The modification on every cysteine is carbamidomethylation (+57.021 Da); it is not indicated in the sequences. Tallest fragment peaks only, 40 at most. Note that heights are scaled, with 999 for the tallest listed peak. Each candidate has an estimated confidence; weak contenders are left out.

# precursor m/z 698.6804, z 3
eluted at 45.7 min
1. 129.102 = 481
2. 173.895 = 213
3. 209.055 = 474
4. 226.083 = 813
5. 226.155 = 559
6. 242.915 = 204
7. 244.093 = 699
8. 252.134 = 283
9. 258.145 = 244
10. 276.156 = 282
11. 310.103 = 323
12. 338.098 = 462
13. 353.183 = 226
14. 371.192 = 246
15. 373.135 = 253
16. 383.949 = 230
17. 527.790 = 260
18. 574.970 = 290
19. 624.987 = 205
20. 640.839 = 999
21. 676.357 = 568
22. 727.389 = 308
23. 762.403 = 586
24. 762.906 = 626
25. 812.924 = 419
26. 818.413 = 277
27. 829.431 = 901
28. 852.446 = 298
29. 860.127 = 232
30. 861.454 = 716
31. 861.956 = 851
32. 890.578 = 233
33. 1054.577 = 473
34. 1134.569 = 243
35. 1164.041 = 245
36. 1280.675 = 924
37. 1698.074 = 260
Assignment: ENEPTATAPEPKPEVVEEK
Certainty: firm
Chemical formula: C90H144N22O35 | Theoretical neutral mass: 2093.0164 Da | Precursor mass error: +1.4 ppm | Backbone bonds with an ion: 9 of 18 | Source protein: Uncharacterized protein LOC113501910 isoform X1 (LOC113501910, A0A7E5WED3) | Location: 120-138
Labelled peaks: 640.839 [y11^2+], 1280.675 [y11], 829.431 [y7], 861.956 [y16^2+ iso1], 226.083 [b2-H2O], 861.454 [y16^2+], 244.093 [b2], 762.906 [y14^2+ iso1], 762.403 [y14^2+], 676.357 [y12^2+], 226.155 [internal PK], 129.102 [y1-H2O], 1054.577 [y9], 812.924 [y15^2+], 852.446 [y16-H2O^2+], 276.156 [y2], 527.790 [y9^2+], 373.135 [b3], 371.192 [internal PTAT], 258.145 [y2-H2O]

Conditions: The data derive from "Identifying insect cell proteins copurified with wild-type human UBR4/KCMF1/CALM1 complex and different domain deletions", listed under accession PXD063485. Sample origin: Trichoplusia ni. The peptides come from proteins digested with trypsin. The instrument was Orbitrap Exploris 480, and the fragmentation method was HCD.